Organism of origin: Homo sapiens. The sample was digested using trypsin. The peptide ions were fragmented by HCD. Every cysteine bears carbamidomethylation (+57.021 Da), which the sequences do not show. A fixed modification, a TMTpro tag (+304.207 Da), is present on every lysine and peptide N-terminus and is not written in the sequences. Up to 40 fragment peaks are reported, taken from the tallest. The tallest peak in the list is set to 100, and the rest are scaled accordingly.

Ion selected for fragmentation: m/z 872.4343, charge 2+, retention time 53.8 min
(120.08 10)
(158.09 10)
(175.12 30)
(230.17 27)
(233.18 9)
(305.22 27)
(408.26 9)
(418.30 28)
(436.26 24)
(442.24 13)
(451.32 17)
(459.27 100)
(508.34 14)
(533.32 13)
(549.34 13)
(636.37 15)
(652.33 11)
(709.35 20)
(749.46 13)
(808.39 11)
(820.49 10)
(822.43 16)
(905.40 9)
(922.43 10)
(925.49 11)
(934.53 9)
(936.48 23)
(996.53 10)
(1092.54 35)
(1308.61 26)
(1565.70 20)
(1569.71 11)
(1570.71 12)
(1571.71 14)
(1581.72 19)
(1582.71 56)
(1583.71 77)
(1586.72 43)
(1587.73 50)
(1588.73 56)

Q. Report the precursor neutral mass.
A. 1742.854 Da, where the mass equals 2 times (m/z − 1.00728).

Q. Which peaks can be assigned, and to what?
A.
mz,ion
175.12,y1
459.27,y4
808.39,y7
922.43,y8
1092.54,y10
1308.61,y12
436.26,b1
652.33,b3
709.35,b4
822.43,b5
936.48,b6
158.09,y1-NH3
442.24,y4-NH3
905.40,y8-NH3
408.26,a1
120.08,imm. F
305.22,cleaved tag

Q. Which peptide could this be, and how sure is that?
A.
- MSEGINFSDNLGR | 99%

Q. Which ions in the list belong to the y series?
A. y1, y4, y7, y8, y10 and y12.

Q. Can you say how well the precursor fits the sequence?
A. From the calculated m/z, 872.4364, an error of -2.4 ppm follows.

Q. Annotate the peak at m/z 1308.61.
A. m/z 1308.61 represents y12, namely the last 12 residues (SEGINFSDNLGR), charge 1+.